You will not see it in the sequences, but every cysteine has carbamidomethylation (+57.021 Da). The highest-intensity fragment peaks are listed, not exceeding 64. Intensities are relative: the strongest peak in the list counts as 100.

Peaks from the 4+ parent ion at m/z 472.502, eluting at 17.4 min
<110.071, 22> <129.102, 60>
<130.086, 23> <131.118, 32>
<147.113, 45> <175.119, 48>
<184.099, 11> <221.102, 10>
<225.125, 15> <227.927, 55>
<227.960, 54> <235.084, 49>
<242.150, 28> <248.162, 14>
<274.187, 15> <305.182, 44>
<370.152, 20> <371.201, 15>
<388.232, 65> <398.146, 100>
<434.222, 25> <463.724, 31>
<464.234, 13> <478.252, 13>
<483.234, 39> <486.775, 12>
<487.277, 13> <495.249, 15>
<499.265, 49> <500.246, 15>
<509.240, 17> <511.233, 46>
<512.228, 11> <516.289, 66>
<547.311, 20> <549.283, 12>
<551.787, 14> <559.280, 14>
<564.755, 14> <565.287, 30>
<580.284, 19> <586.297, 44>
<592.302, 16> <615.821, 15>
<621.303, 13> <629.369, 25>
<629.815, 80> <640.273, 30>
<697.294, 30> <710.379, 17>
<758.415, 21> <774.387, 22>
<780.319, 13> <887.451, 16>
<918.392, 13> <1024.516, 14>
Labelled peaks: b10^2 at 629.815; y4 at 516.289; y3 at 388.232; y4-17 at 499.265; y1 at 175.119; b9^2 at 565.287; b2 at 242.150; y5 at 629.369; imm. H at 110.071; y6 at 758.415; y7 at 887.451; y3-17 at 371.201; y2 at 274.187; b2-17 at 225.125; y8 at 1024.516; b10-17^2 at 621.303; y13^3 at 549.283
Match: LQVKEHQHEEIQNVR
Confidence: confident
Lower-ranked matches: nothing close
Mods: none
Calculated monoisotopic mass: 1885.9759 Da
Matched intensity: 34%
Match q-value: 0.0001
Measured neutral mass: 1885.979 Da

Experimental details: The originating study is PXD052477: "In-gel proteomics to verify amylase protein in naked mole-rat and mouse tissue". The study's record names Mus musculus and Heterocephalus glaber. Sample conditions: extract: in-gel tryptic digest. Digestion: trypsin. The peptide ions were fragmented by HCD; the mass spectrometer was Orbitrap Exploris 480.